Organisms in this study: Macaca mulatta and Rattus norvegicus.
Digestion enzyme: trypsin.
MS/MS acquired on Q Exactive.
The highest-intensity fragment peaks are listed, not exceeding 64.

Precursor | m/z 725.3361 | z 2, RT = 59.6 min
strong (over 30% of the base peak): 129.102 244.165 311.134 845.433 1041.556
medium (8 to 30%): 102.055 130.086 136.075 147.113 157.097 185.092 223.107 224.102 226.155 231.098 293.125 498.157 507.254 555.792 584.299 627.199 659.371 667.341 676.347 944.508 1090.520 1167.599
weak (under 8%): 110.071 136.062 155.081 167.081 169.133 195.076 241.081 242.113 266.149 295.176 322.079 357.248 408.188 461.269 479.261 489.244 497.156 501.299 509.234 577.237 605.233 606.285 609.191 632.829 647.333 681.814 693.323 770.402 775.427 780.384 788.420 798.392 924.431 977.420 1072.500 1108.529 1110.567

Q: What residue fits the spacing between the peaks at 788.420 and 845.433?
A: The spacing comes out at 57.013. That corresponds to glycine (G), residue mass 57.021.

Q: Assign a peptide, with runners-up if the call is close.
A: SPGS(ph)PVGEGTGSLPK
Est. probability: 0.99

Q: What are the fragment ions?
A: 244.165 -> y2; 311.134 -> b4-H3PO4; 1041.556 -> y11; 845.433 -> y9; 129.102 -> y1-H2O; 676.347 -> precursor-H3PO4 2+; 157.097 -> a2; 659.371 -> y7; 147.113 -> y1; 555.792 -> y12-H3PO4 2+; 226.155 -> y2-H2O; 224.102 -> b3-H2O; 185.092 -> b2; 1167.599 -> y13-H3PO4; 944.508 -> y10; 584.299 -> y13-H3PO4 2+; 507.254 -> b6-H3PO4; 130.086 -> y1-NH3; 102.055 -> immonium E; 322.079 -> int. PGS(ph); 1108.529 -> b13-H3PO4; 788.420 -> y8; 577.237 -> a6; 242.113 -> b3; 501.299 -> y5; 632.829 -> y14-H3PO4 2+; 693.323 -> b8-H3PO4; 1110.567 -> y12-H3PO4; 605.233 -> b6; 167.081 -> b2-H2O; 357.248 -> y3; 681.814 -> y14 2+; 770.402 -> y8-H2O; 155.081 -> int. PG; 408.188 -> b5-H3PO4

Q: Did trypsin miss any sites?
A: Missed sites: 0.

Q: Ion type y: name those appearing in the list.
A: y1, y2, y3, y5, y7, y8, y9, y10, y11 and y14.

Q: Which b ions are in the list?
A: b2, b3 and b6.

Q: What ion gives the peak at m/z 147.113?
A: m/z: 147.113 | Ion: y1 | Description: the last residue (K), charge 1+